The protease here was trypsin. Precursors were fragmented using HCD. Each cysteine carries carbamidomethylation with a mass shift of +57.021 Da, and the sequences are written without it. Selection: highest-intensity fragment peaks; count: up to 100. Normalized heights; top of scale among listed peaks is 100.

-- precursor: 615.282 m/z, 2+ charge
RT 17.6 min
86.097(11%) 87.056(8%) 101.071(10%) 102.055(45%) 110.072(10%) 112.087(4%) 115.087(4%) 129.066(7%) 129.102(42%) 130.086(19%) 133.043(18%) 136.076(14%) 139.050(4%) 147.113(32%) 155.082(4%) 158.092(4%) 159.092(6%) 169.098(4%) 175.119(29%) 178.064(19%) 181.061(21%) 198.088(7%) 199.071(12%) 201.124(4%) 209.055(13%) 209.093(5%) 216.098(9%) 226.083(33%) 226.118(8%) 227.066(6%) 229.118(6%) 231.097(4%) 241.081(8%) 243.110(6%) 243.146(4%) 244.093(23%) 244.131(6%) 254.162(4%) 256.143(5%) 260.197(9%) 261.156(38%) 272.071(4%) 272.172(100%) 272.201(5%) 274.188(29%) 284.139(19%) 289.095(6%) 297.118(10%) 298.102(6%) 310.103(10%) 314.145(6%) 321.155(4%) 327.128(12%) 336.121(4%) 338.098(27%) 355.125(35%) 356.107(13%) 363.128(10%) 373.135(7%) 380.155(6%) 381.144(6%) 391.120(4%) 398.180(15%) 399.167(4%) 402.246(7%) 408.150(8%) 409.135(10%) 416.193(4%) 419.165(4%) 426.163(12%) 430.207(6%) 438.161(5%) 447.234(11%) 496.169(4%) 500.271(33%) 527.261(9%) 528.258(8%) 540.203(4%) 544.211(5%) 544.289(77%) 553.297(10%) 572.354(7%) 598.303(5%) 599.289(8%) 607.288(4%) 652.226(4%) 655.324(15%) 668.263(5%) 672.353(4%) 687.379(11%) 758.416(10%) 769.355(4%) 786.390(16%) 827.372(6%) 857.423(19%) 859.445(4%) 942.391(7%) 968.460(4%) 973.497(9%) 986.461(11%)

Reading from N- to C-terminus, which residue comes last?
Lysine, K.

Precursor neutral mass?
Take the m/z, subtract 1.00728, multiply what remains by 2, and you get 1228.549 Da.

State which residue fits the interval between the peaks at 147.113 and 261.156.
Here the gap is 114.043, a match for asparagine (N) with its residue mass of 114.043.

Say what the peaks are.
147.11 y1; 261.16 y2; 447.23 y3; 544.29 y4; 672.35 y5; 786.39 y6; 857.42 y7; 986.46 y8; 244.09 b2; 373.14 b3; 129.10 y1-18; 130.09 y1-17; 243.15 y2-18; 244.13 y2-17; 430.21 y3-17; 527.26 y4-17; 655.32 y5-17; 769.36 y6-17; 968.46 y8-18; 226.08 b2-18; 227.07 b2-17; 355.13 b3-18; 356.11 b3-17; 426.16 b4-18; 540.20 b5-18; 668.26 b6-18; 102.06 a1; 216.10 a2; 314.15 int. ANQ; 398.18 int. PWN; 87.06 imm. N; 101.07 imm. Q; 159.09 imm. W

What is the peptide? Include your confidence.
ENEANQPWNK
Probability: 0.99

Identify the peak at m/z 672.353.
m/z 672.353 is labelled y5, which refers to the last 5 residues (QPWNK), charge 1+.

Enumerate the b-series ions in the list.
b2 and b3.